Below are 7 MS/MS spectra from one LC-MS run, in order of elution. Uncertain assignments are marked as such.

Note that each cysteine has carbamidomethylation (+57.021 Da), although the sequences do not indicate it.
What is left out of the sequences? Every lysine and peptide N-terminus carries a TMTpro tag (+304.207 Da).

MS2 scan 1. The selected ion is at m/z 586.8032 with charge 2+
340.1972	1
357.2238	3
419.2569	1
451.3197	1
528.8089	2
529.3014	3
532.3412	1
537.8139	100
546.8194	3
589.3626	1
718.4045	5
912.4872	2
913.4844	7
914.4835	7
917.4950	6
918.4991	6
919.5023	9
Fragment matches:
419.2569: b1
532.3412: b2
589.3626: b3
718.4045: b4
357.2238: y3-H3PO4
537.8139: precursor-H3PO4++
Suggested sequence: NLGELS(ph)R (98%)
From protein: Myelin basic protein (MBP, P02686); Location: 31-37; Protein's organism: Homo sapiens; Residues whose order the peaks leave open: L5-R7

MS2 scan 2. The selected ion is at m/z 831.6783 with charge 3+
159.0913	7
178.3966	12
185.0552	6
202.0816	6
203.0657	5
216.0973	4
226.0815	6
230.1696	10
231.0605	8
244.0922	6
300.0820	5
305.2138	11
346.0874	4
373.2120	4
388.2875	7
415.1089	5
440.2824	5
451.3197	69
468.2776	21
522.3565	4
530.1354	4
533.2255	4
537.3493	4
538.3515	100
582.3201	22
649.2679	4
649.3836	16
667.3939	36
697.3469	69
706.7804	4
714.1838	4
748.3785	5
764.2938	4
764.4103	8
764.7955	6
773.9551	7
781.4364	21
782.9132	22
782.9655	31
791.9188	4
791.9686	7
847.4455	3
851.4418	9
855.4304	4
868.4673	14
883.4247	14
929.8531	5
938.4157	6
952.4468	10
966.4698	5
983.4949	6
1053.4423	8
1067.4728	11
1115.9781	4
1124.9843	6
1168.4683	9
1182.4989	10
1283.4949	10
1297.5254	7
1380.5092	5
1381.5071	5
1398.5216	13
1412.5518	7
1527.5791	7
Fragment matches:
451.3197: y1
538.3515: y2
667.3939: y3
781.4364: y4
868.4673: y5
983.4949: y6
468.2776: b1
582.3201: b2
697.3469: b3
883.4247: b4
649.3836: y3-H2O
764.4103: y4-NH3
851.4418: y5-NH3
966.4698: y6-NH3
952.4468: b5-H3PO4
1067.4728: b6-H3PO4
1182.4989: b7-H3PO4
1297.5254: b8-H3PO4
1412.5518: b9-H3PO4
1527.5791: b10-H3PO4
440.2824: a1
855.4304: a4
185.0552: int(DS-H2O)
202.0816: int(SN)
203.0657: int(DS)
216.0973: int(NE-CO)
226.0815: int(NE-H2O)
231.0605: int(DD)
244.0922: int(NE)
346.0874: int(DDD)
159.0913: immonium W
305.2138: intact tag
Suggested sequence: YNDWS(ph)DDDDDSNESK (99%)
From protein: Armadillo repeat-containing X-linked protein 3 (ARMCX3, Q9UH62); Location: 57-71; Protein's organism: Homo sapiens; Residues whose order the peaks leave open: S5-D9

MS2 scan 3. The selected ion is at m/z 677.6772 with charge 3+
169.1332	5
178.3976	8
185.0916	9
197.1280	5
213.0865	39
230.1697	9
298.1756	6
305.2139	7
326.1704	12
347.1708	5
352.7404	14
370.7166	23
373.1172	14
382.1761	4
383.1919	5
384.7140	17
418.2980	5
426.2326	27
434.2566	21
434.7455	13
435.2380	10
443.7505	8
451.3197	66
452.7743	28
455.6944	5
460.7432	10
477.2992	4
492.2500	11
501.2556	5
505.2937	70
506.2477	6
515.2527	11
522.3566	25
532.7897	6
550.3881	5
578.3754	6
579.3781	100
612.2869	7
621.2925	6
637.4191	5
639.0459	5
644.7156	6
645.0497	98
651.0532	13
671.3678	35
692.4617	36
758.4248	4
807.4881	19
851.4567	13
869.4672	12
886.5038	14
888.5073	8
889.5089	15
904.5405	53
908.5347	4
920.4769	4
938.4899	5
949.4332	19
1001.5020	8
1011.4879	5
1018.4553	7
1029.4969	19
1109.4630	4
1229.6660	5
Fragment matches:
451.3197: y1
522.3566: y2
579.3781: y3
692.4617: y4
807.4881: y5
904.5405: y6
452.7743: y6++
532.7897: y7++
434.2566: b1
505.2937: b2
671.3678: b4-H3PO4
869.4672: b6-H3PO4
949.4332: b6-H2O
1029.4969: b7-H3PO4
1109.4630: b7-H2O
477.2992: a2
185.0916: int(PD-CO)
213.0865: int(PD)
326.1704: int(PDL)
373.1172: int(CPD)
383.1919: int(PDLG)
305.2139: intact tag
Suggested sequence: EAPS(ph)PTCPDLGAK (99%)
From protein: E3 SUMO-protein ligase CBX4 (CBX4, O00257); Location: 179-191; Protein's organism: Homo sapiens; Residues whose order the peaks leave open: P3-T6

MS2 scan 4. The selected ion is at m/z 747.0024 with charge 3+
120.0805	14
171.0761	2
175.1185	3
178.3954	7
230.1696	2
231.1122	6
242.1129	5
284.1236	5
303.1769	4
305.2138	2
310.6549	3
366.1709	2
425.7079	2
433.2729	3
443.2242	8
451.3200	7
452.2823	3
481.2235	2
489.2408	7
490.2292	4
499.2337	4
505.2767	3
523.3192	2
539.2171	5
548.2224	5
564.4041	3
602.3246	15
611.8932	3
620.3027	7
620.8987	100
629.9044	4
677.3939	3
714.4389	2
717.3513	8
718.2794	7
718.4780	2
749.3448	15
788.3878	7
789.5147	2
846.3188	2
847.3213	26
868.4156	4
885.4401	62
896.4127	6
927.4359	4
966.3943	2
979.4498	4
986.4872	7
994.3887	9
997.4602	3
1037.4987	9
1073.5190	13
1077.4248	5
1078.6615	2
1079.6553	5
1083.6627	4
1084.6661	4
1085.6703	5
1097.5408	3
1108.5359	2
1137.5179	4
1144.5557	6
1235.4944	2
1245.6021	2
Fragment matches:
175.1185: y1
303.1769: y3
489.2408: y5
602.3246: y6
717.3513: y7
788.3878: y8
885.4401: y9
443.2242: y9++
986.4872: y10
1073.5190: y11
1144.5557: y12
1245.6021: y13
718.2794: b3
847.3213: b4
994.3887: b5
868.4156: y9-NH3
505.2767: b2-H3PO4
620.3027: b3-H3PO4
749.3448: b4-H3PO4
896.4127: b5-H3PO4
997.4602: b6-H3PO4
1077.4248: b6-H2O
1235.4944: b8-H2O
966.3943: a5
284.1236: int(PAD)
120.0805: immonium F
305.2138: intact tag
Suggested sequence: S(ph)MDEFTASTPADLGEAGR (99%)
From protein: Wings apart-like protein homolog (WAPL, Q7Z5K2); Location: 380-397; Protein's organism: Homo sapiens; Residues whose order the peaks leave open: S1-D3, G14-E15, A16-G17

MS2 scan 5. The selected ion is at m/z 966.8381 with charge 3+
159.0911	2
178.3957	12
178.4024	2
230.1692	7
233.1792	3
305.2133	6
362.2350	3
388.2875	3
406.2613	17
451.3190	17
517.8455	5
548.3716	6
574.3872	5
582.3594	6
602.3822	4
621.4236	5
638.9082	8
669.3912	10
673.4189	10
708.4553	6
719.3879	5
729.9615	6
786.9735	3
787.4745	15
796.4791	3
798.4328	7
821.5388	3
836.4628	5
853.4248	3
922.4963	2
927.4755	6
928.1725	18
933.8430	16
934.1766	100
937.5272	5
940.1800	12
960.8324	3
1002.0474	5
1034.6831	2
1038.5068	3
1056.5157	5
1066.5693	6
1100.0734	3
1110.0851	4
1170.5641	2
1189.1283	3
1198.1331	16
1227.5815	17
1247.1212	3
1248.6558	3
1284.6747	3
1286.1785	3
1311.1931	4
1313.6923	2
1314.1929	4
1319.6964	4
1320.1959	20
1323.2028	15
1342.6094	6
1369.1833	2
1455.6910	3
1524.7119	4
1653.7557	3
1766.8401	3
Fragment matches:
451.3190: y1
582.3594: y2
669.3912: y3
798.4328: y4
927.4755: y5
1056.5157: y6
1170.5641: y7
1227.5815: y8
1342.6094: y9
1455.6910: y10
1247.1212: y16++
406.2613: b1
602.3822: b3
1034.6831: b4
517.8455: b4++
574.3872: b5++
638.9082: b6++
836.4628: b9++
1038.5068: y6-H2O
1524.7119: y11-H3PO4
1653.7557: y12-H3PO4
1766.8401: y13-H3PO4
1100.0734: y14-H3PO4++
1198.1331: y16-H3PO4++
673.4189: b7-H3PO4++
729.9615: b8-H3PO4++
787.4745: b9-H3PO4++
937.5272: b12-H3PO4++
1002.0474: b13-H3PO4++
1066.5693: b14-H3PO4++
1110.0851: b15-H3PO4++
934.1766: precursor-H3PO4+++
960.8324: precursor-H2O+++
305.2133: intact tag
Suggested sequence: TPVKLES(ph)IDGNEEESMK (99%)
From protein: Gem-associated protein 5 (GEMIN5, Q8TEQ6); Location: 751-767; Protein's organism: Homo sapiens; Residues whose order the peaks leave open: P2-V3

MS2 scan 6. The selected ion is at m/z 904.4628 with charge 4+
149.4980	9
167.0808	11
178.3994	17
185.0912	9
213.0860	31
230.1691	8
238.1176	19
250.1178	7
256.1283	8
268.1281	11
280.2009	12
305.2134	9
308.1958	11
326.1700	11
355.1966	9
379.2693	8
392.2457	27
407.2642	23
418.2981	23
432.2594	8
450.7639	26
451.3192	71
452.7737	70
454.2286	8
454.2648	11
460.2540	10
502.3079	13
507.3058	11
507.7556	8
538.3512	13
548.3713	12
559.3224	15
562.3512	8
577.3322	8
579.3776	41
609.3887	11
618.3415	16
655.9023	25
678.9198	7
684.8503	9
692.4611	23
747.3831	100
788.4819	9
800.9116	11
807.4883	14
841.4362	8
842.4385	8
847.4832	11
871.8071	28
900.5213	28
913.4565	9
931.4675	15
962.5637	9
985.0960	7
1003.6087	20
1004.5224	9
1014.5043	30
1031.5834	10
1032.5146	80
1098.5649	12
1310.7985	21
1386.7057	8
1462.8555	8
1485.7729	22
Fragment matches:
451.3192: y1
579.3776: y2
692.4611: y3
807.4883: y4
452.7737: y5++
1003.6087: y6
502.3079: y6++
1310.7985: y9
655.9023: y9++
392.2457: b1
618.3415: b3
747.3831: b4
931.4675: b6
1032.5146: b7
1386.7057: b11
1485.7729: b12
562.3512: y2-NH3
913.4565: b6-H2O
1014.5043: b7-H2O
1004.5224: a7
167.0808: int(PS-H2O)
185.0912: int(PS)
213.0860: int(PD)
238.1176: int(TPG-H2O)
256.1283: int(TPG)
308.1958: int(PPI)
326.1700: int(PDI)
355.1966: int(PGTV)
407.2642: int(PPIV)
454.2286: int(PDIQ)
454.2648: int(PGTVV)
305.2134: intact tag
Suggested sequence: SPEEPSTPGTVVSS(ph)PS(ph)ISTPPIVPDIQK (30%); or SPEEPSTPGTVVS(ph)S(ph)PSISTPPIVPDIQK (20%); or SPEEPSTPGTVVSS(ph)PSIST(ph)PPIVPDIQK (10%); or SPEEPSTPGTVVSSPSIS(ph)T(ph)PPIVPDIQK (5%)

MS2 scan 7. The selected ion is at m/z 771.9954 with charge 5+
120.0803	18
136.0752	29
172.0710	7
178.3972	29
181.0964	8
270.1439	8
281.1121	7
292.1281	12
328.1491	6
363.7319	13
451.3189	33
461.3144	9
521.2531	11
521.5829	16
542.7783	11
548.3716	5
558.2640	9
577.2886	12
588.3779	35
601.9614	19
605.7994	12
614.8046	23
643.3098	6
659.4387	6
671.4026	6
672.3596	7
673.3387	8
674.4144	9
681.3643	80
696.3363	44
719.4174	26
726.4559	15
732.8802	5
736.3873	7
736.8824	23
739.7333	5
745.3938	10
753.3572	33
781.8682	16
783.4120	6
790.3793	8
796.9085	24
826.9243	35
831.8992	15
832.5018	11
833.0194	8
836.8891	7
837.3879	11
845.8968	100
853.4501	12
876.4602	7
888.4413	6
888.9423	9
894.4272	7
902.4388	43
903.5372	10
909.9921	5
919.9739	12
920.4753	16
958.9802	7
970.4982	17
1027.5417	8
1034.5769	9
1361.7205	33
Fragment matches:
451.3189: y1
588.3779: y2
719.4174: y3
832.5018: y4
903.5372: y5
1034.5769: y6
1361.7205: y9
681.3643: y9++
745.3938: y10++
826.9243: y11++
876.4602: y12++
919.9739: y13++
970.4982: y14++
461.3144: b1
542.7783: b6++
614.8046: b8++
696.3363: b9++
753.3572: b10++
781.8682: b11++
845.8968: b12++
902.4388: b13++
958.9802: b14++
672.3596: y9-H2O++
736.3873: y10-H2O++
736.8824: y10-NH3++
726.4559: b4-H3PO4
363.7319: b4-H3PO4++
577.2886: b7-H2O++
605.7994: b8-H2O++
732.8802: b11-H3PO4++
796.9085: b12-H3PO4++
836.8891: b12-H2O++
837.3879: b12-NH3++
853.4501: b13-H3PO4++
909.9921: b14-H3PO4++
172.0710: int(NG)
292.1281: int(YQ)
328.1491: int(PTE)
643.3098: int(PTEMAL)
136.0752: immonium Y
920.4753: y13++ isotope
Suggested sequence: RPVS(ph)PYSGYNGQLLTSVYQPTEMALMHK (99%)
From protein: G-protein coupled receptor family C group 5 member C (GPRC5C, Q9NQ84); Location: 353-380; Protein's organism: Homo sapiens; Residues whose order the peaks leave open: P2-Y6, S7-G8, P20-E22

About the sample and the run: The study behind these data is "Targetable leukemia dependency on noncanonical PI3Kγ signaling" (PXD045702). The sample analysed here came from Homo sapiens. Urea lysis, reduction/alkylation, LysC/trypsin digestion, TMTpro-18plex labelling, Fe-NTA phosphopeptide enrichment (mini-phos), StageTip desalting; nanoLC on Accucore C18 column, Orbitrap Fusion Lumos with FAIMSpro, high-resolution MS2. Sample conditions: extract: phosphopeptide enrichment (Fe-NTA). Protease for the digest: trypsin. The mass spectrometer used was Orbitrap Fusion Lumos, with HCD as the fragmentation method.